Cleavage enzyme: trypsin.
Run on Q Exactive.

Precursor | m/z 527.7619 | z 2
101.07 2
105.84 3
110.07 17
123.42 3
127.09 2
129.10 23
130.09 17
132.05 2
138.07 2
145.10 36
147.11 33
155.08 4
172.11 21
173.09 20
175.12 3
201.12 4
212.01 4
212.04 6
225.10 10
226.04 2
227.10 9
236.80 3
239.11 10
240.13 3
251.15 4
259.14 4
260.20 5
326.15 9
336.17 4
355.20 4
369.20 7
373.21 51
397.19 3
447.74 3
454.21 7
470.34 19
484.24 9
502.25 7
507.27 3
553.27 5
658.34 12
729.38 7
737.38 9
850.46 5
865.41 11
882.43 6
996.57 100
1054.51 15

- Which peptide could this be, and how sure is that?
  TAH[Oxidation]AGVEPEK (confidence 0.90)

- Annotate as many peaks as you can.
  {"y1": 147.11, "y3": 373.21, "y4": 502.25, "y6": 658.34, "y7": 729.38, "y8": 882.43, "b2": 173.09, "b3": 326.15, "b4": 397.19, "b5": 454.21, "b6": 553.27, "y1-18": 129.10, "y1-17": 130.09, "y3-18": 355.20, "y4-18": 484.24, "y8-17": 865.41, "b2-18": 155.08, "a2": 145.10, "p": 1054.51, "int AH[Oxidation]": 225.10, "int EP": 227.10, "imm(H)": 110.07}

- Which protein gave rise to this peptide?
  Uncharacterized protein YqjE (yqjE, P54542), residues 189 to 198.

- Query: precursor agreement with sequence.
  The calculated m/z comes out at 527.7618, for an error of +0.2 ppm.

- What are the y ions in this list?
  y1, y3, y4, y6, y7 and y8.